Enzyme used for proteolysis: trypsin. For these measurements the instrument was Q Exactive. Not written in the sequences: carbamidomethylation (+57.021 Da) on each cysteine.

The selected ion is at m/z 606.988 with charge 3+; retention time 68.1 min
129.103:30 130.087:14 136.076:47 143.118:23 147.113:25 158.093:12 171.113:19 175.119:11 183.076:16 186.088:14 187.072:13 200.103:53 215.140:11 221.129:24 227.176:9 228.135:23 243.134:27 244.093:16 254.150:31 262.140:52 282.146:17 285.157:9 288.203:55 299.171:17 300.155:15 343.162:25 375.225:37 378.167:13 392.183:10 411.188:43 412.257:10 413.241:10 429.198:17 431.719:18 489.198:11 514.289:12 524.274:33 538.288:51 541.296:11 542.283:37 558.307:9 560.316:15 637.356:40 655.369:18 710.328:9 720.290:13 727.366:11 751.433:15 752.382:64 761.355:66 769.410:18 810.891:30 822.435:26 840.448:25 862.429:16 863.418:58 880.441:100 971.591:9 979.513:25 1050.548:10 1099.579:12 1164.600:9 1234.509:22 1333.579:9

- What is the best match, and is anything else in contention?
  EGIELINAVQDVYLDK [99%]

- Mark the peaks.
  880.441 (y7) | 752.382 (y6) | 863.418 (y7-NH3) | 262.140 (y2) | 538.288 (y4) | 136.076 (immonium Y) | 411.188 (b4-H2O) | 637.356 (y5) | 542.283 (b5) | 375.225 (y3) | 524.274 (b5-H2O) | 129.103 (y1-H2O) | 243.134 (int(IE)) | 822.435 (b8-H2O) | 343.162 (int(VQD)) | 147.113 (y1) | 979.513 (y8) | 840.448 (b8) | 143.118 (int(GI-CO)) | 228.135 (int(IN)) | 171.113 (int(GI)) | 769.410 (b7) | 655.369 (b6) | 431.719 (y7-H2O^2+) | 299.171 (int(INA)) | 429.198 (b4) | 282.146 (b3-H2O) | 862.429 (y7-H2O) | 244.093 (int(QD)) | 300.155 (b3) | 186.088 (int(NA)) | 130.087 (y1-NH3) | 378.167 (int(DVY)) | 187.072 (b2) | 158.093 (int(NA-CO)) | 514.289 (a5) | 215.140 (int(IE-CO)) | 392.183 (int(YLD)) | 1050.548 (y9) | 413.241 (int(GIEL)) | 412.257 (int(LINA)) | 1164.600 (y10) | 285.157 (int(NAV)) | 227.176 (int(LI))

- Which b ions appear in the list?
  b2, b3, b4, b5, b6, b7 and b8.

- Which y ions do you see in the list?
  y1, y2, y3, y4, y5, y6, y7, y8, y9 and y10.

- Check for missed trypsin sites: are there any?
  None present.